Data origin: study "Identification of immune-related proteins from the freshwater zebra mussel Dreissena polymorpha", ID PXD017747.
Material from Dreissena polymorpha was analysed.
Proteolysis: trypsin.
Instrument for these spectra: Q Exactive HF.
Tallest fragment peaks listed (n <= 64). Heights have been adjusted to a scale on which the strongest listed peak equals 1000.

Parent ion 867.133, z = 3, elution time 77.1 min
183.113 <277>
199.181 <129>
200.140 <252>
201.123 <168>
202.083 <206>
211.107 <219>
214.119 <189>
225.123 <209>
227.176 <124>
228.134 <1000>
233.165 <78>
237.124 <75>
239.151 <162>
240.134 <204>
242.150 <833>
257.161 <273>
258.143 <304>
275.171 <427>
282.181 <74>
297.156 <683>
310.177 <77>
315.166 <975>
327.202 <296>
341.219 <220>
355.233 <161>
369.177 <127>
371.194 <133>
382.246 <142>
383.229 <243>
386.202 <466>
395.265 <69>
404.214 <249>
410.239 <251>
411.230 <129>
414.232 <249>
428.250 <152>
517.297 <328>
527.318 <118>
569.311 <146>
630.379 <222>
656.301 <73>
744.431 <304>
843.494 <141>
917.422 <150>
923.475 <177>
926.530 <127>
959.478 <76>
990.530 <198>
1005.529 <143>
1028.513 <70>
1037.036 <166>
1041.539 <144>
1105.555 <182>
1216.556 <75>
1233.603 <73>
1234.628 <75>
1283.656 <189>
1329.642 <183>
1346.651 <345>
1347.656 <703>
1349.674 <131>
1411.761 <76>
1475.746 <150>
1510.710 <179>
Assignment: INSLVNLLEQKNQDM[+15.9949]VNLLEQK
P(correct): 99%
Other candidates: n/a
Modifications: oxidation on M15 | Theoretical neutral mass: 2598.3687 Da | Matched intensity: 72% | Backbone bonds with an ion: 16 of 21 | Measured neutral mass: 2598.377 Da
Peak identities: 275.171 y(2), 404.214 y(3), 517.297 y(4), 630.379 y(5), 744.431 y(6), 843.494 y(7), 990.530 y(8), 1105.555 y(9), 1233.603 y(10), 1347.656 y(11), 1475.746 y(12), 923.475 y(15)^2+, 1037.036 y(17)^2+, 228.134 b(2), 315.166 b(3), 428.250 b(4), 527.318 b(5), 257.161 y(2)-H2O, 258.143 y(2)-NH3, 386.202 y(3)-H2O, 926.530 y(8)-CH4SO, 1283.656 y(11)-CH4SO, 1329.642 y(11)-H2O, 1411.761 y(12)-CH4SO, 1028.513 y(17)-NH3^2+, 211.107 b(2)-NH3, 297.156 b(3)-H2O, 410.239 b(4)-H2O, 200.140 a(2), 183.113 int(SL-H2O), 199.181 int(LL-CO), 201.123 int(SL), 202.083 int(NS), 214.119 int(VN), 227.176 int(LL), 327.202 int(LVN), 341.219 int(NLL), 371.194 int(LEQ), 414.232 int(NSLV)